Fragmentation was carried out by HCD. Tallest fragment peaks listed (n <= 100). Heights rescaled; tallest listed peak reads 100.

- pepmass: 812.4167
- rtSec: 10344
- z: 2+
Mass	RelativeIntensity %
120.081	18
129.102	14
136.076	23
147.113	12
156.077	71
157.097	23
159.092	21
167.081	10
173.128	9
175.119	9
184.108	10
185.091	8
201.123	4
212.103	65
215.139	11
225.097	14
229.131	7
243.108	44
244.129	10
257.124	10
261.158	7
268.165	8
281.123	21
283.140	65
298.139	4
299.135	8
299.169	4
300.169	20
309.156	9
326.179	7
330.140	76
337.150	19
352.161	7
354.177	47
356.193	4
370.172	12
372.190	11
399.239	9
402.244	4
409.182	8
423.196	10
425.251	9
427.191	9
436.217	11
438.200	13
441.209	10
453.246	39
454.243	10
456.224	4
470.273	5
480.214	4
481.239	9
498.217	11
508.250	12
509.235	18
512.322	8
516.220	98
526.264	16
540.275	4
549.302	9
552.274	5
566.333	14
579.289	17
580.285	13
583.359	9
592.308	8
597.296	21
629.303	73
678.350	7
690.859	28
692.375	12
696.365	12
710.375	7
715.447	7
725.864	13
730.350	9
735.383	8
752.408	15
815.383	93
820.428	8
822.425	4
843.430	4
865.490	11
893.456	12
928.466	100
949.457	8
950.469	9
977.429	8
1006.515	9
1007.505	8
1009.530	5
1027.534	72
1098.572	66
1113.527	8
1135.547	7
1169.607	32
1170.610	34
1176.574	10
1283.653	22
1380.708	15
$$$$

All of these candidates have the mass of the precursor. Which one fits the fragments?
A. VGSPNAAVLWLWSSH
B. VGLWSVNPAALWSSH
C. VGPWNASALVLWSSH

A: VGSPNAAVLWLWSSH. The matched b and y ions number 18 for A, 6 for B and 6 for C.

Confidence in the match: 0.99
Peak annotations: 129.102 [a2], 156.077 [y1], 157.097 [b2], 159.092 [imm. W], 167.081 [int(SP-H2O)], 184.108 [int(PN-CO)], 185.091 [int(SP)], 212.103 [int(PN)], 225.097 [y2-H2O], 243.108 [y2], 244.129 [b3], 257.124 [int(NAA)], 281.123 [int(SPN-H2O)], 283.140 [int(PNA)], 299.135 [int(SPN)], 300.169 [int(LW)], 330.140 [y3], 354.177 [int(PNAA)], 356.193 [int(NAAV)], 370.172 [int(SPNA)], 399.239 [int(VLW)], 438.200 [b5-NH3], 453.246 [int(PNAAV)], 470.273 [int(AVLW)], 508.250 [b6-H2O], 509.235 [b6-NH3], 512.322 [int(VLWL)], 516.220 [y4], 526.264 [b6], 566.333 [int(PNAAVL)], 579.289 [b7-H2O], 597.296 [b7], 629.303 [y5], 678.350 [b8-H2O], 690.859 [y12^2+], 696.365 [b8], 725.864 [y13-NH3^2+], 815.383 [y6], 928.466 [y7], 1009.530 [y8-H2O], 1027.534 [y8], 1098.572 [y9], 1169.607 [y10], 1170.610 [y10 iso1], 1283.653 [y11], 1380.708 [y12]